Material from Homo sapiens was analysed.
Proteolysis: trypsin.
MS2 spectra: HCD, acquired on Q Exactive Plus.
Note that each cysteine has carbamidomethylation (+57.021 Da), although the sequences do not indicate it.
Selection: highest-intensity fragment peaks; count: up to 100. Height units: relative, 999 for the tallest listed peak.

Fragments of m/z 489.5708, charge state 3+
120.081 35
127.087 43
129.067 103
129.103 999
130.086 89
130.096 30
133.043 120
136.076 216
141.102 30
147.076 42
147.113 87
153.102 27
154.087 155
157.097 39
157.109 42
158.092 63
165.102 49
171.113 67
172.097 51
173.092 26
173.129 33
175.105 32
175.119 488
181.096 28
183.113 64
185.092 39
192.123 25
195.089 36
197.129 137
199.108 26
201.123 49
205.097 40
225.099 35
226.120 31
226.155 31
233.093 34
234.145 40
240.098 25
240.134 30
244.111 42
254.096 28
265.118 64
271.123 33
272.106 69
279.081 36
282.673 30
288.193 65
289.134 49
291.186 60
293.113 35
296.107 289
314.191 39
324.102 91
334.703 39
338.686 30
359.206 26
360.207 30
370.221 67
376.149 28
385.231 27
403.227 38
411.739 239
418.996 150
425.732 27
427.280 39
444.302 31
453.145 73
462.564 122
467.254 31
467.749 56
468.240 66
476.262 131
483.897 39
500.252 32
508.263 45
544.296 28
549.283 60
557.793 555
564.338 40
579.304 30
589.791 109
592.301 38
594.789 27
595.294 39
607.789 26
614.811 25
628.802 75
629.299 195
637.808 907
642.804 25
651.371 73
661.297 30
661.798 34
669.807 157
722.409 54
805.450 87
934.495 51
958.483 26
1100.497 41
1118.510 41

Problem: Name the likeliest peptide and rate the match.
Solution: KCYEM[Oxidation]ASHLRR - confident, 99%

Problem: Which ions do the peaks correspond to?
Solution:
y1	175.119
y3	444.302
y4++	291.186
y5++	334.703
y6++	370.221
y8++	508.263
y9++	589.791
y10++	669.807
b2	289.134
y1-H2O	157.109
y1-NH3	158.092
y2-NH3	314.191
y3-NH3	427.280
y4-NH3	564.338
y4-NH3++	282.673
y5-NH3	651.371
y6-NH3	722.409
y8-CH4SO++	476.262
y9-CH4SO++	557.793
y10-CH4SO++	637.808
y10-NH3++	661.297
b2-H2O	271.123
b2-NH3	272.106
precursor-CH4SO+++	468.240
precursor-NH3+++	483.897
internal-CYE	453.145
immonium C(cam)	133.043
immonium Y	136.076
y10-NH3++ M+1	661.798